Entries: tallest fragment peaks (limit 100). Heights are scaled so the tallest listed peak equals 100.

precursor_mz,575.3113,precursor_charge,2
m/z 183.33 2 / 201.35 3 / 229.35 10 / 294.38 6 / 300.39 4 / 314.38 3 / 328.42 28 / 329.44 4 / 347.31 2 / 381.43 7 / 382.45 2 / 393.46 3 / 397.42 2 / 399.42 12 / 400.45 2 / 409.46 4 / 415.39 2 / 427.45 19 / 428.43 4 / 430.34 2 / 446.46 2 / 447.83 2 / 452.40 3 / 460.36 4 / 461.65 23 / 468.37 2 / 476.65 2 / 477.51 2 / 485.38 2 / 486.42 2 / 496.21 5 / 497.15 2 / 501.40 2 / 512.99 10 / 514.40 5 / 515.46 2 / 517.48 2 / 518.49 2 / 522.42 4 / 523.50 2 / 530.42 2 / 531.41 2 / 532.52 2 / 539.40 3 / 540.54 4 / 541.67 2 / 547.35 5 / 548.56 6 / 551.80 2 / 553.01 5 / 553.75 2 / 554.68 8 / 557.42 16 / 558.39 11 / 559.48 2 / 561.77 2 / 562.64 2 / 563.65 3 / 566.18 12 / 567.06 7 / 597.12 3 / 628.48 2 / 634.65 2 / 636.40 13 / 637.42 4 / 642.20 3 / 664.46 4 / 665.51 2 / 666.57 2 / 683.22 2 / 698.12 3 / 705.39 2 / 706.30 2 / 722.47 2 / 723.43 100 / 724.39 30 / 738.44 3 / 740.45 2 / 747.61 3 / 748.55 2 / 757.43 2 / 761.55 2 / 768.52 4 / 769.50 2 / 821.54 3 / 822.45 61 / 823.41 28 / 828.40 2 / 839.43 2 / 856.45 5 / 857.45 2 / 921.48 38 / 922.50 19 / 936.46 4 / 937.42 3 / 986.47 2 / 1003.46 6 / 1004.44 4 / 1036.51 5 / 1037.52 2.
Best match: LDVVSNEVFK (high, 99%)
Elemental formula: C52H84N12O17
Theoretical neutral mass: 1148.6077 Da
Error: +0.3 ppm
Cleavages seen: 9 of 9
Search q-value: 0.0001
Order not fixed by the main ion series: none
Fragment ions: 294.38 y2 | 393.46 y3 | 522.42 y4 | 636.40 y5 | 723.43 y6 | 822.45 y7 | 921.48 y8 | 461.65 y8²⁺ | 1036.51 y9 | 229.35 b2 | 328.42 b3 | 427.45 b4 | 514.40 b5 | 757.43 b7 | 856.45 b8 | 1003.46 b9 | 705.39 y6-H2O | 409.46 b4-H2O | 839.43 b8-NH3 | 986.47 b9-NH3 | 300.39 a3 | 399.42 a4 | 566.18 precursor-H2O²⁺ | 428.43 b4 M+1 | 515.46 b5 M+1 | 523.50 y4 M+1 | 637.42 y5 M+1 | 724.39 y6 M+1 | 823.41 y7 M+1 | 857.45 b8 M+1 | 922.50 y8 M+1 | 1004.44 b9 M+1 | 1037.52 y9 M+1

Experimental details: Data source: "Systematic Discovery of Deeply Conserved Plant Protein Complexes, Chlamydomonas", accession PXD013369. Taxonomy: Chlamydomonas reinhardtii. Sample conditions: run type: fraction series; material: whole cells; fraction: 50. Cleaved with trypsin. Fragmentation mode: CID. Fragments were measured at unit resolution, so match them within 0.5 m/z.